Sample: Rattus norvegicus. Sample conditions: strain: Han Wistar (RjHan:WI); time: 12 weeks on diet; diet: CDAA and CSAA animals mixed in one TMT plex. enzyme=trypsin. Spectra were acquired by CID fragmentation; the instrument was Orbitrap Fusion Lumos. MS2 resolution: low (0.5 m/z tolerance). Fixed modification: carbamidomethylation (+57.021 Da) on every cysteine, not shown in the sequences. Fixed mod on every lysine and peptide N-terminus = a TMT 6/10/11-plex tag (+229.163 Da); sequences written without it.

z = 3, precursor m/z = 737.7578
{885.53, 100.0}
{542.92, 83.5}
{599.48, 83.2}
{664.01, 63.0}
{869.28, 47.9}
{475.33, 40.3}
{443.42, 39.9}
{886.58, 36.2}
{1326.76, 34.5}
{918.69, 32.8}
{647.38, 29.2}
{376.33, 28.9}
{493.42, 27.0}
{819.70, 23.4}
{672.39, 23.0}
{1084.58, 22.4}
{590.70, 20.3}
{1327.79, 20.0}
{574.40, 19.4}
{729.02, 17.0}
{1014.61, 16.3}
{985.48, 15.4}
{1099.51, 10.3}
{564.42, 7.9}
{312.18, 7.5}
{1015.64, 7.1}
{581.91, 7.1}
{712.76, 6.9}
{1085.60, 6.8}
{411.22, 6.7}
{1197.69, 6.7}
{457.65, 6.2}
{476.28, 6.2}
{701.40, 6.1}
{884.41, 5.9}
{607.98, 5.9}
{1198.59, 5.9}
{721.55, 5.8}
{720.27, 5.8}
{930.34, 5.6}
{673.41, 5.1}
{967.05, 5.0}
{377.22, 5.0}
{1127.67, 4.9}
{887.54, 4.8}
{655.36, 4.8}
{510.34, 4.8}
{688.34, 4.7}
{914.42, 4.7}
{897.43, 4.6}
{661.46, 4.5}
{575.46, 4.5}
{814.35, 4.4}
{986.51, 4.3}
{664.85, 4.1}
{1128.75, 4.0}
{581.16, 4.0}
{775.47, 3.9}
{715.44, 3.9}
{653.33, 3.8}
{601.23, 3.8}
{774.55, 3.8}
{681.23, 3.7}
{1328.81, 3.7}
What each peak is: 376.33 = y1; 475.33 = y2; 574.40 = y3; 885.53 = y6; 1014.61 = y7; 1127.67 = y8; 564.42 = y8++; 914.42 = b6; 985.48 = b7; 493.42 = b7++; 1084.58 = b8; 542.92 = b8++; 1197.69 = b9; 599.48 = b9++; 1326.76 = b10; 664.01 = b10++; 819.70 = b13++; 869.28 = b14++; 918.69 = b15++; 897.43 = b6-NH3; 443.42 = y6++ or a2; 590.70 = b9-H2O++ or b9-NH3++; 377.22 = y1 13C; 476.28 = y2 13C; 575.46 = y3 13C; 886.58 = y6 13C; 986.51 = b7 13C; 1015.64 = y7 13C; 1085.60 = b8 13C; 1128.75 = y8 13C; 1198.59 = b9 13C; 1327.79 = b10 13C
Leading candidate: QLDQAEAVLEPDVVVK
Probability: 99%
Molecular formula: C93[13C]8H169N21[15N]2O31; Precursor mass error: -2.2 ppm